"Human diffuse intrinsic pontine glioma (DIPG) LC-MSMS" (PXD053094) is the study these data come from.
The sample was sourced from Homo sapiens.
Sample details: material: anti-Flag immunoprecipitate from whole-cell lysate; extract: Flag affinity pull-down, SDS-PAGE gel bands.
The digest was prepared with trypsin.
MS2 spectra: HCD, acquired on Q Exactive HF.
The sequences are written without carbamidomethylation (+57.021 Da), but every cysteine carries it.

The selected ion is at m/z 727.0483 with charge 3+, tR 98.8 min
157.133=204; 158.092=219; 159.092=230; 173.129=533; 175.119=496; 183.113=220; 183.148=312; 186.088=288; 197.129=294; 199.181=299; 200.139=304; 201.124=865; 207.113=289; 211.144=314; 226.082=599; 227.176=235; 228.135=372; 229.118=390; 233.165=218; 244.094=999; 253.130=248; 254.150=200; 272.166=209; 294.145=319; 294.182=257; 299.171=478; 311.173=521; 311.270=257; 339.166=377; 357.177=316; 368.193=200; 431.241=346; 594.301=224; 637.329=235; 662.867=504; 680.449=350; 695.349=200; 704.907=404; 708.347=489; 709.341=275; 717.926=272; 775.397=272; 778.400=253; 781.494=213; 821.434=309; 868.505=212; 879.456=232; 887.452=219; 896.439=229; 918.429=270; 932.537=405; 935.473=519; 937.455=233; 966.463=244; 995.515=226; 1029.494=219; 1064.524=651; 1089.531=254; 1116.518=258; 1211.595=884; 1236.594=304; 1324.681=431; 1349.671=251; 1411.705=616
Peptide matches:
* ENILNALSLFENINYHFK: 0.99
Modifications: none
Molecular formula: C101H151N25O29
Cleavages seen: 12 of 17
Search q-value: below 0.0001
Species: Homo sapiens
Precursor neutral mass: 2178.123 Da
Stretches of unproven order: E1-N2, L4-L7, F17-K18
Matched peaks: 244.09 -> b2+; 1211.60 -> y9+; 1064.52 -> y8+; 1411.71 -> y11+; 226.08 -> b2-H2O+; 935.47 -> y7+; 708.35 -> y5+; 299.17 -> int. LNA; 1324.68 -> y10+; 339.17 -> b3-H2O+; 431.24 -> y3+; 357.18 -> b3+; 821.43 -> y6+; 294.18 -> y2+; 637.33 -> b6-H2O+; 594.30 -> y4+